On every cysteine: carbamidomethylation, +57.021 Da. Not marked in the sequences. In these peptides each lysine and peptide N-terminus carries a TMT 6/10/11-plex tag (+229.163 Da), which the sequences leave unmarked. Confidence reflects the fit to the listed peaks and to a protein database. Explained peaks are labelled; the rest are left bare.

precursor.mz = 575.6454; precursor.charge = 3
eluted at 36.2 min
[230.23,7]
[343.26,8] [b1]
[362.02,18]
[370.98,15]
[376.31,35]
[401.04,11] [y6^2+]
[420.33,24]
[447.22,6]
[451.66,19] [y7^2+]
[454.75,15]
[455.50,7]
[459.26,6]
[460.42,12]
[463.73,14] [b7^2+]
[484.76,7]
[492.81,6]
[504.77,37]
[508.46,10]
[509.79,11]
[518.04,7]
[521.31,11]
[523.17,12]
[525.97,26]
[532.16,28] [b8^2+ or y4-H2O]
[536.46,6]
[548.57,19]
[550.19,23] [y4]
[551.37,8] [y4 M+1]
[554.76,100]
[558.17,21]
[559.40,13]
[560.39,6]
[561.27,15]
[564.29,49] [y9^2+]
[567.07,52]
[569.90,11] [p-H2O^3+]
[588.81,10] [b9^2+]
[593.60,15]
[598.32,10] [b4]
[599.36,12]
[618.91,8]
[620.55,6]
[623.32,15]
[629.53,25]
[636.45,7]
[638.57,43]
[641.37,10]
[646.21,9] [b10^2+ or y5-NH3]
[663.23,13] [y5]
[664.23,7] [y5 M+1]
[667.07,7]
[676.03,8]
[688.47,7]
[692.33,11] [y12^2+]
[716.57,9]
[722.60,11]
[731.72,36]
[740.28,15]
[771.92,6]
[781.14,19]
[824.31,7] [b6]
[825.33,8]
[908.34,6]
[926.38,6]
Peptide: LPASPETHLDM[+15.9949]LR
Conf.: good
PTMs: oxidation on M11
Chemical formula: C72[13C]4H126N19[15N]O23S
Calculated mass: 1723.9130 Da
Share of listed intensity explained: 23%
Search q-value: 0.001
Taxon: Homo sapiens
Order not fixed by the main ion series: P2-S4, P5-E6, D10-R13

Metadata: Sample source (organism): Homo sapiens. Doxycycline-induced AT1R-APEX cells, biotin-phenol/H2O2 labeling, TCA precipitation, streptavidin enrichment, LysC/trypsin on-bead digestion, SL-TMT labeling and pooling, Sep-Pak C18; Orbitrap Fusion / Fusion Lumos LC-MS/MS. Digested with trypsin. The experiment used CID for fragmentation. Expect fragment mass errors of up to 0.5 m/z.